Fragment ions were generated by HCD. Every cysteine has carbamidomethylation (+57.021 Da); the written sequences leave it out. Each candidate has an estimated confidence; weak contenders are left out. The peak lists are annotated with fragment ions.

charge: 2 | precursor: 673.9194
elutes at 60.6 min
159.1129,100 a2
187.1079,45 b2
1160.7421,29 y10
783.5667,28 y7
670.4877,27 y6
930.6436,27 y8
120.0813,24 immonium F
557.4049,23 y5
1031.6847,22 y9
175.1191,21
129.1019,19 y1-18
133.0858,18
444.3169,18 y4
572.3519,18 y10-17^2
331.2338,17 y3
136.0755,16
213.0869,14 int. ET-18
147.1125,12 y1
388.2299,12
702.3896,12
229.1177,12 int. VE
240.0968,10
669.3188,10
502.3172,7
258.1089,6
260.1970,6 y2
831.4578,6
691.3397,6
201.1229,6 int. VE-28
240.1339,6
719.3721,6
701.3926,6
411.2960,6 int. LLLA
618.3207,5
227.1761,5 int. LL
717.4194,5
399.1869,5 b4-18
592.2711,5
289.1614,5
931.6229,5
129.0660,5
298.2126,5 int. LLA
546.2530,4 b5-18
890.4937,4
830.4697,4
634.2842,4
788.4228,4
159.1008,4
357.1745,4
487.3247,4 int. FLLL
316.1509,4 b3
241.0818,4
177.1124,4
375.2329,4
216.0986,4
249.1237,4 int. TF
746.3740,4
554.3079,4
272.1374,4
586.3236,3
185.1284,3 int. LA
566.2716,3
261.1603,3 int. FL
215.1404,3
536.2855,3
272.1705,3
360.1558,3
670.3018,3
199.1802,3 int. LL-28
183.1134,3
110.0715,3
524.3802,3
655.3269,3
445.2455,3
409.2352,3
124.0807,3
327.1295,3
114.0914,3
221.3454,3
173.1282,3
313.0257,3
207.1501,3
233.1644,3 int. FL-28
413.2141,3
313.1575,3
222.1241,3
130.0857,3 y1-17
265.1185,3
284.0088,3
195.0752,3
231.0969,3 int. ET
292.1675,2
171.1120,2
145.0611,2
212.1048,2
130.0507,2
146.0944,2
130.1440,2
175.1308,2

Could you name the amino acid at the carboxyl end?
It is lysine (K).

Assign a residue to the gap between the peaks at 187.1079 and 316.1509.
A gap of 129.0430 fits glutamate (E), residue mass 129.0426.

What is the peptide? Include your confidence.
SVETFLLLLALK
ID confidence: 99%

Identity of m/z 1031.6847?
m/z 1031.6847 is assigned as y9, that is, the last 9 residues (TFLLLLALK), charge 1+.